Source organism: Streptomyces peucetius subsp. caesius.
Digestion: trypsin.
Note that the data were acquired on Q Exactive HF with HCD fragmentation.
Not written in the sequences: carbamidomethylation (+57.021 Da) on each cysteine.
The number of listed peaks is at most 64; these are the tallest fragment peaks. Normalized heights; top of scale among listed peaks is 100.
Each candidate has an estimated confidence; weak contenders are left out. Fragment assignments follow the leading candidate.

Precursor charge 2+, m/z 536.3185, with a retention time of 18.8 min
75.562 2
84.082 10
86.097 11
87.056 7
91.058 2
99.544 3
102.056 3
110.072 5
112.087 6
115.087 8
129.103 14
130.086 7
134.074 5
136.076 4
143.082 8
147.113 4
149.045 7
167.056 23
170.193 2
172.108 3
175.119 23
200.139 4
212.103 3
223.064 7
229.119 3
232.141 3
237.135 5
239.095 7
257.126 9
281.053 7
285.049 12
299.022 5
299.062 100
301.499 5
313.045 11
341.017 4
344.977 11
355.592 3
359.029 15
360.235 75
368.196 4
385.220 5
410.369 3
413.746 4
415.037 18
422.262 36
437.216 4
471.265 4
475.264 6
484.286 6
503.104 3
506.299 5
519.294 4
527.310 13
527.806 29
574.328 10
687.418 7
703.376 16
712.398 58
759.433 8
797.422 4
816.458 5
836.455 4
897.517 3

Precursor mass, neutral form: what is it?
1070.622 Da, which is the difference m/z − 1.00728 multiplied by 2.

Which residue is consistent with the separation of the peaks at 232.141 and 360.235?
The gap equals 128.094 and corresponds to lysine (K), which has a residue mass of 128.095.

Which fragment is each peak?
175.119 -> y1 +R, 232.141 -> y2 +G, 360.235 -> y3 +K, 475.264 -> y4 +D, 574.328 -> y5 +V, 687.418 -> y6 +L, 422.262 -> y7++ +R, 229.119 -> b2 +LD, 385.220 -> b3 +R, 712.398 -> b6 +LVD, 897.517 -> b8 +KG, 413.746 -> y7-NH3++, 471.265 -> y8-NH3++, 368.196 -> b3-NH3, 527.310 -> prec-H2O++, 527.806 -> prec-NH3++, 484.286 -> DRLV internal, 84.082 -> immonium K-NH3, 86.097 -> immonium L/I, 112.087 -> immonium R-NH3

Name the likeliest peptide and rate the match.
LDRLVDKGR
Probability: 99%

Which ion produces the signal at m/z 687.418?
For m/z 687.418, the assignment is y6: the last 6 residues (LVDKGR), charge 1+.

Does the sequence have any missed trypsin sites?
2; cleavage was missed after R3 and K7.

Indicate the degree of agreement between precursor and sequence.
Calculation gives m/z 536.3171, hence an error of +2.6 ppm.